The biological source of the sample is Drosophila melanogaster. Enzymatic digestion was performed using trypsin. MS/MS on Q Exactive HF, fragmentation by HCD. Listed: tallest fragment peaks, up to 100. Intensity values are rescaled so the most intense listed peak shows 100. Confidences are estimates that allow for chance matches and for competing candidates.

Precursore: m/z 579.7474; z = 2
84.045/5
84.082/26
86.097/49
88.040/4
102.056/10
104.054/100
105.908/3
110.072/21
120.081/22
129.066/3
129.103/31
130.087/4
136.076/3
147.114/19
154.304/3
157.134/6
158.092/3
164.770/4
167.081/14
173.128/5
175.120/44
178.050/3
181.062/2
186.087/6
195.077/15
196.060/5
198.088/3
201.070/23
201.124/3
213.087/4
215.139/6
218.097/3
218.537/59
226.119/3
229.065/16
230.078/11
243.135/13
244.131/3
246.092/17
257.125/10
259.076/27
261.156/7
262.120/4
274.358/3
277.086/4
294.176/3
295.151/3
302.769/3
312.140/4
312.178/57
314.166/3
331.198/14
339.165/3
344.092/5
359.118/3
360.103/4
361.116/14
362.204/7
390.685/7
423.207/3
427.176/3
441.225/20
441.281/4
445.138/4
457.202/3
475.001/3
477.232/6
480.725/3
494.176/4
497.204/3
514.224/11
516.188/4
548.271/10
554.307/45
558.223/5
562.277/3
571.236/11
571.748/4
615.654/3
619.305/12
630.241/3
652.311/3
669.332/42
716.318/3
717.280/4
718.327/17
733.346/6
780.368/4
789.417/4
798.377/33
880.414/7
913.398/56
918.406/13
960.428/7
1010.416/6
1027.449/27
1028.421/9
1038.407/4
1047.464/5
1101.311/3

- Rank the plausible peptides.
  MNDEDLEHR
Confidence: 0.99
Competing matches: none

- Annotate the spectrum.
  104.054 immonium M
312.178 y2
913.398 y7
86.097 immonium L/I
554.307 y4
175.120 y1
669.332 y5
798.377 y6
1027.449 y8
110.072 immonium H
441.225 y3
246.092 b2
229.065 b2-17
361.116 b3
243.135 internal LE
571.236 parent-17^2+
514.224 y8^2+
230.078 internal ND
102.056 immonium E
390.685 y6-18^2+
1010.416 y8-17
215.139 internal LE-28
84.045 immonium E-18
344.092 b3-17
88.040 immonium D
780.368 y6-18
360.103 internal DED
158.092 y1-17
218.097 a2
457.202 y7^2+
295.151 y2-17
359.118 internal NDE
423.207 y3-18
652.311 y5-17

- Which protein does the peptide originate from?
  Otopetrin-like a, isoform C (OtopLa, E1JJE6), residues 736 to 744; it is shared, with other genes numbering 1.